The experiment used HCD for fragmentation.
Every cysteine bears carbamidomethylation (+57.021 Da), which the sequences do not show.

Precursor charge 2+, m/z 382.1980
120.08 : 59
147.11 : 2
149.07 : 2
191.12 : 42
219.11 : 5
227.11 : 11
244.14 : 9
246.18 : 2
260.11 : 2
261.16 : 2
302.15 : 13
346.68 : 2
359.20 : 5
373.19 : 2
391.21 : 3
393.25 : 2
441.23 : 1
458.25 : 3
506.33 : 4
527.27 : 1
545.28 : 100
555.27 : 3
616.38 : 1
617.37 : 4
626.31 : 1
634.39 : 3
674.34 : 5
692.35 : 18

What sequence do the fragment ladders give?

Neutral precursor mass: 762.381 Da, from m/z 382.1980 at charge 2+.

We read the y series from the C-terminus, starting from water plus a proton (19.018):
y2 302.15: +283.13 = a gap that fits P + W (order open)
y3 458.25: +156.10 = R
y4 545.28: +87.03 = S
y5 692.35: +147.07 = F
Step from the final y ion to the whole peptide (MH+): 71.04 = A

Combined: AFSR[gap 283.13]. These steps give only the mass of each gap.

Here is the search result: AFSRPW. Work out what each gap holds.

283.13 = PW (calculated 283.132)
Total: 762.381 Da calculated, 762.381 Da from the precursor.

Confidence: 95%
Ion assignments:
| m/z | ion |
|---|---|
| 545.28 | y4 |
| 120.08 | F immonium |
| 191.12 | a2 |
| 692.35 | y5 |
| 302.15 | y2 |
| 244.14 | int. SR |
| 674.34 | y5-H2O |
| 219.11 | b2 |
| 458.25 | y3 |
| 391.21 | int. FSR |
| 346.68 | y5^2 |
| 373.19 | prec-H2O^2 |
| 527.27 | y4-H2O |
| 441.23 | y3-NH3 |